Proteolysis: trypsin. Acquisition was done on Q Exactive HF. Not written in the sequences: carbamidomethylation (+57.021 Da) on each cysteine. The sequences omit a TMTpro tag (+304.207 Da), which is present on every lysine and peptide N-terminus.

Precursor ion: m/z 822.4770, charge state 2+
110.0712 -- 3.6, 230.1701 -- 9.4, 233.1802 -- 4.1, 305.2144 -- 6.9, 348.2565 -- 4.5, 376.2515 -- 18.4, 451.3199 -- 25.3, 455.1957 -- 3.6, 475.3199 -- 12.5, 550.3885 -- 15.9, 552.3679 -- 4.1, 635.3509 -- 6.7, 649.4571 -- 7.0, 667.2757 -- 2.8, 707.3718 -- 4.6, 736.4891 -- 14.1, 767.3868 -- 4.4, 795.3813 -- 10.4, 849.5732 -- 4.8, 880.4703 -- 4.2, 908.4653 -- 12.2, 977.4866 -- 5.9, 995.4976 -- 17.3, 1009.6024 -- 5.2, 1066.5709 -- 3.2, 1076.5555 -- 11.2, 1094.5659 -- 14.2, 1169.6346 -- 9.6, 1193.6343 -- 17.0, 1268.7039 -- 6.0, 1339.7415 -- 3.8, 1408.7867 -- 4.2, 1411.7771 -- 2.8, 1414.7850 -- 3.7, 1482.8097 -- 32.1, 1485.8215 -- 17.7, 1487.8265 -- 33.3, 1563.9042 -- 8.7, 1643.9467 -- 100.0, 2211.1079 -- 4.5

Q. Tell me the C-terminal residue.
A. Lysine [K].

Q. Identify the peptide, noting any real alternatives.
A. AVCCLSVVK
Reliability: very high, 99%

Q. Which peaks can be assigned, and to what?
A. y(1) +K at 451.3199 | y(2) +V at 550.3885 | y(3) +V at 649.4571 | y(4) +S at 736.4891 | y(5) +L at 849.5732 | y(6) +C at 1009.6024 | y(7) +C at 1169.6346 | y(8) +V at 1268.7039 | b(1) +A at 376.2515 | b(2) +V at 475.3199 | b(3) +C at 635.3509 | b(4) +C at 795.3813 | b(5) +L at 908.4653 | b(6) +S at 995.4976 | b(7) +V at 1094.5659 | b(8) +V at 1193.6343 | b(6)-H2O at 977.4866 | b(7)-H2O at 1076.5555 | a(1) at 348.2565 | a(4) at 767.3868 | a(5) at 880.4703 | a(7) at 1066.5709 | precursor at 1643.9467 | cleaved tag at 305.2144

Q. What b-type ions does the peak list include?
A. b1, b2, b3, b4, b5, b6, b7 and b8.

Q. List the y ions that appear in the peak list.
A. y1, y2, y3, y4, y5, y6, y7 and y8.

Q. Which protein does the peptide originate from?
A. THUMP domain containing 1 (AABR07005588.1, A0ABK0LET2), residues 246 to 254; the same sequence is also encoded elsewhere (other genes: 1).

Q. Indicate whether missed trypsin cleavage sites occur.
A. Missed sites: 0.